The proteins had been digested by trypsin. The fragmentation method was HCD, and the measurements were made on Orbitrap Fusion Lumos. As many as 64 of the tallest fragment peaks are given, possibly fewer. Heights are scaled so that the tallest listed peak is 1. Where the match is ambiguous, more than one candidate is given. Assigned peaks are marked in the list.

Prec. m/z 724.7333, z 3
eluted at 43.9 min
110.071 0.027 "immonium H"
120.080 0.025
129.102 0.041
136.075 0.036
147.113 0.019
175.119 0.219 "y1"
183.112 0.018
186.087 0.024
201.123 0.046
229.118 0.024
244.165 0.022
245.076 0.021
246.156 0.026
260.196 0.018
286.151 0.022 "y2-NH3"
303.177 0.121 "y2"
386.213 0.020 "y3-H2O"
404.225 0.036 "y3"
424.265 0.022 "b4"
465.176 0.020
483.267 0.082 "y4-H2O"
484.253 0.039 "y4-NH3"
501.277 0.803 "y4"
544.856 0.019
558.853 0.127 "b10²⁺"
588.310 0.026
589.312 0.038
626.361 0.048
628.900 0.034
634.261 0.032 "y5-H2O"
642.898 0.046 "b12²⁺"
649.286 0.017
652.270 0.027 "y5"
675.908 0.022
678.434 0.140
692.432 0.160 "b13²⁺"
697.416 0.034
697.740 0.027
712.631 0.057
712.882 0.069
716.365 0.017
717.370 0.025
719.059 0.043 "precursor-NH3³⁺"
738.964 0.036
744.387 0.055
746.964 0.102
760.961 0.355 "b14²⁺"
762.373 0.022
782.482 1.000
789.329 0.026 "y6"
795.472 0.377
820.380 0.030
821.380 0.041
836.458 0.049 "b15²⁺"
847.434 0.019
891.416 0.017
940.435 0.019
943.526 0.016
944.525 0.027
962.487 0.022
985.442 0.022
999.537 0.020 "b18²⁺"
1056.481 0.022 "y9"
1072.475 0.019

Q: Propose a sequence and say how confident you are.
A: VAPRPVNLLRPAVHC[+47.9847]PTQR
Match confidence: 0.90

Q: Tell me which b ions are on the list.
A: b4, b10, b12, b13, b14, b15 and b18.